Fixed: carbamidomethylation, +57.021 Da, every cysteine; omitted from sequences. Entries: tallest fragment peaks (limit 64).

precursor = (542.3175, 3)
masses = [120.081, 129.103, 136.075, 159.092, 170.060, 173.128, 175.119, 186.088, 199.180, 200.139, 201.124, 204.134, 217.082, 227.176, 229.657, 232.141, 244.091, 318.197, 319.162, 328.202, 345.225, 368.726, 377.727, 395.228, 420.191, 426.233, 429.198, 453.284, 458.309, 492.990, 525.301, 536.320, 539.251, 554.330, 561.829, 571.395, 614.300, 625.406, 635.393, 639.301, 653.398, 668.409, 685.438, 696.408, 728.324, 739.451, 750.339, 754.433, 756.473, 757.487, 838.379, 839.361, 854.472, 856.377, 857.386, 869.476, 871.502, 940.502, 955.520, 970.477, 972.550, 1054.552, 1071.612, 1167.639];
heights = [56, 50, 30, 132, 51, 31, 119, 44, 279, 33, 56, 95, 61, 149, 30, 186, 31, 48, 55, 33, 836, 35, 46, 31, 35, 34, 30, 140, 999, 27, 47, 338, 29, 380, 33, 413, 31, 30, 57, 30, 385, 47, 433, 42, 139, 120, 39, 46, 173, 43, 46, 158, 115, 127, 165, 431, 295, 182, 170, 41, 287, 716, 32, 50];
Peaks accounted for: 175.12 [y1+ +R] | 232.14 [y2+ +G] | 345.23 [y3+ +L] | 458.31 [y4+ +L] | 229.66 [y4++] | 571.40 [y5+ +L] | 685.44 [y6+ +N] | 756.47 [y7+ +A] | 871.50 [y8+ +D] | 972.55 [y9+ +T] | 1071.61 [y10+ +V] | 536.32 [y10++] | 453.28 [b5+] | 554.33 [b6+ +T] | 653.40 [b7+ +V] | 377.73 [b8++ +T] | 869.48 [b9+ +D] | 940.50 [b10+ +A] | 1054.55 [b11+ +N] | 1167.64 [b12+ +L] | 328.20 [y3-NH3+] | 668.41 [y6-NH3+] | 739.45 [y7-NH3+] | 854.47 [y8-NH3+] | 955.52 [y9-NH3+] | 635.39 [b7-H2O+] | 318.20 [b7-H2O++] | 368.73 [b8-H2O++] | 426.23 [b9-H2O++] | 625.41 [a7+] | 173.13 [internal TV-CO] | 186.09 [internal AN] | 199.18 [internal LL-CO] | 201.12 [internal TV] | 217.08 [internal TD] | 227.18 [internal LL]
Likeliest peptide: KGGPLTVTDANLLLGR (confident)
PTMs: none
Molecular formula: C71H125N21O22
Error: -0.1 ppm
Matched intensity: 82%
Bonds covered: 11 of 15
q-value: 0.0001
Precursor neutral mass: 1623.931 Da
Order not shown by the fragments: K1-L5

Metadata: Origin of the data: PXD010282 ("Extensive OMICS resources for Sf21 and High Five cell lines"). The study covers Spodoptera frugiperda and Trichoplusia ni. Sample conditions: strain: High Five; material: cells; extract: tryptic peptides, high pH reversed-phase prefractionated; method: MaxQuant Andromeda peak list, HCD FTMS. Proteolytic enzyme: trypsin. Fragment peaks have been charge-reduced to 1+ wherever their charge could be determined.